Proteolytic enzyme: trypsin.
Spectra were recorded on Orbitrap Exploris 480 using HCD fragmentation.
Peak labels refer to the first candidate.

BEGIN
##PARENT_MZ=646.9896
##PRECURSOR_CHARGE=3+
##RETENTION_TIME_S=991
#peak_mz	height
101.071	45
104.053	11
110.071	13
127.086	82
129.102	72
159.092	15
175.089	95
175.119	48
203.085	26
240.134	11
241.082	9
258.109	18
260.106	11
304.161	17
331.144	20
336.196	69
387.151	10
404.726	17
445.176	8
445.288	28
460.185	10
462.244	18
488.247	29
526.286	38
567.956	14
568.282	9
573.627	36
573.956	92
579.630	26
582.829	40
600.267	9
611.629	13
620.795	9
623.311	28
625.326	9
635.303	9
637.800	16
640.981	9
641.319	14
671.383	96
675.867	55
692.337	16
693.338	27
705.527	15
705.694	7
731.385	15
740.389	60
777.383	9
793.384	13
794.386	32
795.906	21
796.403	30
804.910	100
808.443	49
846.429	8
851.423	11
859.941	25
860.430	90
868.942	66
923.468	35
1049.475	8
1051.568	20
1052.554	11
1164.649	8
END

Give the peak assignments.
101.071 is imm Q; 104.053 is imm M; 110.071 is imm H; 159.092 is imm W; 175.089 is a2+; 175.119 is y1+; 203.085 is b2+; 258.109 is int QE; 260.106 is int MQ; 331.144 is b3+; 336.196 is y6++; 387.151 is int QEE; 404.726 is y7++; 445.176 is int EEW; 445.288 is y4+; 460.185 is b4+; 526.286 is y9++; 579.630 is y14+++; 582.829 is y10++; 623.311 is y15+++; 640.981 is p-H2O+++; 641.319 is p-NH3+++; 671.383 is y6+; 675.867 is y11++; 731.385 is y12-H2O++; 740.389 is y12++; 795.906 is y13-H2O++; 796.403 is y13-NH3++; 804.910 is y13++; 808.443 is y7+; 859.941 is y14-H2O++; 860.430 is y14-NH3++; 868.942 is y14++; 923.468 is y8+; 1051.568 is y9+; 1164.649 is y10+

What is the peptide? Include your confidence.
  AMQEEWLKDHPEAAKR [0.99]